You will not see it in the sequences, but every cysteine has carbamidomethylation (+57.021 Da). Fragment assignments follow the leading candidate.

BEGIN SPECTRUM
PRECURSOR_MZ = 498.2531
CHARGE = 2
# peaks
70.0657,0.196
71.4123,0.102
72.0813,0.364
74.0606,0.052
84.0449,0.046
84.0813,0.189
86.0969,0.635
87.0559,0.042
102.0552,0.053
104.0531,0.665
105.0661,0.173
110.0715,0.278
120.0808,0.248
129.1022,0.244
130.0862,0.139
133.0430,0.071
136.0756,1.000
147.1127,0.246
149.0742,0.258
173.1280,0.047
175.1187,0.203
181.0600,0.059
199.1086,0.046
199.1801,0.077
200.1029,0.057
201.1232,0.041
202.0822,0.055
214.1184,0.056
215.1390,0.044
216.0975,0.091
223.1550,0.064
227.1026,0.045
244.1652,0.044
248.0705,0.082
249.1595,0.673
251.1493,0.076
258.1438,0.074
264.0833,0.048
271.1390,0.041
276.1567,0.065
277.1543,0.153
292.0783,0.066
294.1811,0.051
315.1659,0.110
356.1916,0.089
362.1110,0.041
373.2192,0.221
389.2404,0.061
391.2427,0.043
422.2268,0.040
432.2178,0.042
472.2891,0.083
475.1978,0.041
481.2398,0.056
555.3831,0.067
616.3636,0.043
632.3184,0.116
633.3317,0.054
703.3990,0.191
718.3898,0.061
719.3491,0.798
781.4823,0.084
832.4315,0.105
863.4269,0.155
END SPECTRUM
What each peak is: Imm-P (70.0657), Imm-V (72.0813), Imm-T (74.0606), Imm-L/I (86.0969), Imm-C(cam) (133.0430), Imm-Y (136.0756), int LS-28 (173.1280), y1 (175.1187), int PT (199.1086), int LS (201.1232), int SC (248.0705), a2 (249.1595), b2 (277.1543), y3-17 (356.1916), y3 (373.2192), y4 (472.2891), y5 (632.3184), y5 isotope (633.3317), y6 (719.3491), y7 (832.4315)
Candidate peptides:
* YLSCVPTR (0.99)
Modifications: only the fixed ones
Elemental formula: C43H70N12O13S
Calculated mass: 994.4906 Da
Backbone bonds with an ion: 6 of 7
Organism: Homo sapiens
Precursor neutral mass: 994.492 Da
Stretches of unproven order: P6-T7

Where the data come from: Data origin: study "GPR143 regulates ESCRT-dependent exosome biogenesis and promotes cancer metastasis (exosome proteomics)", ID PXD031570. Source species: Homo sapiens. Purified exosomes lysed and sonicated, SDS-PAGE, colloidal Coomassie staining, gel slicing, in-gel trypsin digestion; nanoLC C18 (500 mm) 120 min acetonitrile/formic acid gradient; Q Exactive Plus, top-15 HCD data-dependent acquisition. The sample: strain: MCF7; material: exosomes.